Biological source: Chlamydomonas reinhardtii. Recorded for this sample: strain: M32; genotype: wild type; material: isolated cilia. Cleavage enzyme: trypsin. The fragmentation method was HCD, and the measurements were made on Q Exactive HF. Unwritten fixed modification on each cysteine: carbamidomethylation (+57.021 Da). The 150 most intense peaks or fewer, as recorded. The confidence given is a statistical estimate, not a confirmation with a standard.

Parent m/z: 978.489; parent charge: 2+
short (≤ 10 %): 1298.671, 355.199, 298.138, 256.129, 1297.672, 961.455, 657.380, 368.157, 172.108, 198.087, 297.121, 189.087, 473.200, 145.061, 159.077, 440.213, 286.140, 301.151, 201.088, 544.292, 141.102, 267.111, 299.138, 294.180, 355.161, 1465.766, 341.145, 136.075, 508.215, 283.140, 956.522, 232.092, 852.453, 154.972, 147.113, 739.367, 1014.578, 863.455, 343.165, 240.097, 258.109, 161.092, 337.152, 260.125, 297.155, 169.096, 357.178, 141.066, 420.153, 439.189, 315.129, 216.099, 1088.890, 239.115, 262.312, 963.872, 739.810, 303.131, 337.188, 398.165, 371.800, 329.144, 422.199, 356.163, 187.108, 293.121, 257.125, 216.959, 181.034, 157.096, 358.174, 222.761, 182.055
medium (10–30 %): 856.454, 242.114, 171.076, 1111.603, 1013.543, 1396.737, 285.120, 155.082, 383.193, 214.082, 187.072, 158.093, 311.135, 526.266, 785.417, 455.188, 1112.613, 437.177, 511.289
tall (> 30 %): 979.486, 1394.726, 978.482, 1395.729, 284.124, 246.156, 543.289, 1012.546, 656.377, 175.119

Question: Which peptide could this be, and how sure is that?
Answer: STASGSAPGEVGVAELPAEAR (confidence 0.99)

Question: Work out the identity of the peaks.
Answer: 141.066 [internal-AS-18], 141.102 [internal-AP-28], 145.061 [internal-SG], 155.082 [internal-PG], 157.096 [internal-VG], 158.093 [y1-17], 159.077 [internal-AS], 161.092 [a2], 169.096 [internal-AP], 171.076 [b2-18], 175.119 [y1], 187.072 [internal-GE], 189.087 [b2], 198.087 [internal-ASG-18], 201.088 [internal-AE], 214.082 [internal-SGS-18], 216.099 [internal-ASG], 232.092 [internal-SGS], 242.114 [b3-18], 246.156 [y2], 256.129 [internal-SAP], 260.125 [b3], 284.124 [internal-PGE], 286.140 [internal-GEV], 298.138 [internal-PAE], 303.131 [internal-ASGS], 329.144 [b4-18], 355.161 [internal-APGE], 357.178 [internal-GVAE], 358.174 [y3-17], 383.193 [internal-PGEV], 440.213 [internal-PGEVG], 473.200 [b6-18], 526.266 [y5-17], 543.289 [y5], 544.292 [y5 M+1], 656.377 [y6], 657.380 [y6 M+1], 785.417 [y7], 856.454 [y8], 978.482 [precursor^2+], 1012.546 [y10], 1013.543 [y10 M+1], 1111.603 [y11], 1112.613 [y11 M+1], 1297.672 [y13], 1298.671 [y13 M+1], 1394.726 [y14], 1395.729 [y14 M+1], 1396.737 [y14 M+2], 1465.766 [y15]

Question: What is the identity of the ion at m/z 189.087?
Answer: It is b2 at m/z 189.087: the first 2 residues (ST), charge 1+.